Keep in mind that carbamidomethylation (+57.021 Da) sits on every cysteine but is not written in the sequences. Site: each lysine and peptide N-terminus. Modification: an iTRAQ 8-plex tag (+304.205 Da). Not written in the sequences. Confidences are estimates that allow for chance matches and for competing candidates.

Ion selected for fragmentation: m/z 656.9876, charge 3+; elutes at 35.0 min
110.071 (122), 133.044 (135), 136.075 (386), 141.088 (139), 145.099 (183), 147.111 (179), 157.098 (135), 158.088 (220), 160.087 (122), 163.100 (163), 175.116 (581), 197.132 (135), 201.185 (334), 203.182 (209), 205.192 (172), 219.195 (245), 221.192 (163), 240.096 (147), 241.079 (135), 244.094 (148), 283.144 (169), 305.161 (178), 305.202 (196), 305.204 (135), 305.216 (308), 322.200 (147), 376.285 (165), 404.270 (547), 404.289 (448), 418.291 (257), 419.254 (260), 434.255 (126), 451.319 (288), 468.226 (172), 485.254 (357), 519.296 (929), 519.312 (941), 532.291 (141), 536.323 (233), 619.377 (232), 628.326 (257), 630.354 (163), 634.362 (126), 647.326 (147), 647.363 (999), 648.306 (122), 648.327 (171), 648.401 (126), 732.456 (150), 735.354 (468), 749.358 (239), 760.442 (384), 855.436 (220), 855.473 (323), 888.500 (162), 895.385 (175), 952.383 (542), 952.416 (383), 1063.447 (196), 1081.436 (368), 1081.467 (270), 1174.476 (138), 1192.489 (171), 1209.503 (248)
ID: VDQLQEGCSYYFR
Chance of being right: 0.99
Other candidates: none found
Modified residues: only the fixed ones | Formula: C80[13C]7H129N22[15N]O27S | Monoisotopic mass: 1967.9354 Da | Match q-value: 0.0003 | From protein: Titin (TTN, A0ABI8A553) | Position in protein: 24155-24167 | Protein's organism: Felis catus | Order taken from the database: Y11-F12
Peak identities: y1 = 175.116, y3 = 485.254, y4 = 648.306, y5 = 735.354, y6 = 895.385, y7 = 952.383, y8 = 1081.436, y9 = 1209.503, b1 = 404.289, b2 = 519.312, b3 = 647.363, b4 = 760.442, b5 = 888.500, y2-NH3 = 305.161, y3-NH3 = 468.226, y8-H2O = 1063.447, y9-NH3 = 1192.489, a1 = 376.285, a3 = 619.377, a4 = 732.456, internal DQ = 244.094, C(cam) immonium = 133.044, Y immonium = 136.075

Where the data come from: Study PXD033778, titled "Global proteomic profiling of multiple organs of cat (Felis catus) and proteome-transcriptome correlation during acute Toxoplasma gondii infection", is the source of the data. organism=Felis catus. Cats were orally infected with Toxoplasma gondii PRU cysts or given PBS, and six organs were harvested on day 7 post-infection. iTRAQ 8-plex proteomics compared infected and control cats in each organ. Conditions of this sample: time: 7 days post-infection. The protease here was trypsin. Which instrument? TripleTOF 5600.